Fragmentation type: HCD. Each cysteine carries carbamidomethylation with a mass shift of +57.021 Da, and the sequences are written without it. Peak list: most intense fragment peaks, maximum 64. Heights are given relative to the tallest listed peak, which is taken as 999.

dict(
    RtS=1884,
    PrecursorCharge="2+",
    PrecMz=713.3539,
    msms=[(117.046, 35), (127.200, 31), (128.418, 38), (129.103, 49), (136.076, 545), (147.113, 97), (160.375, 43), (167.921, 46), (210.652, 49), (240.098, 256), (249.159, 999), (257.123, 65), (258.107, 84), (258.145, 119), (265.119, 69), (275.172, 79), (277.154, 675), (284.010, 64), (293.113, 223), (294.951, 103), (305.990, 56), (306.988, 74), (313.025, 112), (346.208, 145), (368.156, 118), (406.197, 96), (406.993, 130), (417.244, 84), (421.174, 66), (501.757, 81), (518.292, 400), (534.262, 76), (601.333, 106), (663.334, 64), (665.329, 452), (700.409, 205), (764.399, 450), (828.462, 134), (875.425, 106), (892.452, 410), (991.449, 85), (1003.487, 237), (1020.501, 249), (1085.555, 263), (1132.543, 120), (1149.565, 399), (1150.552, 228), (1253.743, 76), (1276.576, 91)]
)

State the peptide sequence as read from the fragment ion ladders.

The 2+ precursor at m/z 713.3539 corresponds to a neutral mass of 1424.693 Da.

With water plus a proton (19.018) as the starting point, the y ladder from the C-terminus reads:
y1 147.113: +128.095 = K
y2 275.172: +128.059 = Q
y3 346.208: +71.036 = A
y4 417.244: +71.036 = A
y5 518.292: +101.048 = T
y6 665.329: +147.037 = M(+15.99)
y7 764.399: +99.070 = V
y8 892.452: +128.053 = Q
y10 1149.565: +257.113 = perhaps A + W, or E + Q (order unknown)
From the final y ion to the full peptide (MH+): 276.14 = perhaps L/I + Y (order unknown)

b series, N-terminal end first, starting from the mass of a proton (1.007):
b2 277.154: +276.147 = perhaps L/I + Y (order unknown)
b3 406.197: +129.043 = E

The complement of y 892.452 lies 128.06 from b 406.197: Q

Putting the steps together: {276.147}EQQVM[Oxidation]TAAQK. This is not a full sequence.

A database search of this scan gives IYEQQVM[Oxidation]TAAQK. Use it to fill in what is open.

The gap of 276.147 is IY, calculated 276.147.
The whole peptide comes to 1424.697 Da, against 1424.693 measured.

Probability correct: 99%
Fragment annotation:
* 129.103 = y1-H2O
* 136.076 = Imm-Y
* 147.113 = y1
* 240.098 = internal EQ-H2O
* 249.159 = a2
* 257.123 = internal QQ
* 258.107 = internal EQ
* 258.145 = y2-NH3
* 265.119 = internal YE-CO
* 275.172 = y2
* 277.154 = b2
* 293.113 = internal YE
* 346.208 = y3
* 406.197 = b3
* 417.244 = y4
* 421.174 = internal YEQ
* 501.757 = y9-H2O²⁺
* 518.292 = y5
* 601.333 = y6-CH4SO
* 665.329 = y6
* 764.399 = y7
* 875.425 = y8-NH3
* 892.452 = y8
* 991.449 = b8-H2O
* 1003.487 = y9-NH3
* 1085.555 = y10-CH4SO
* 1149.565 = y10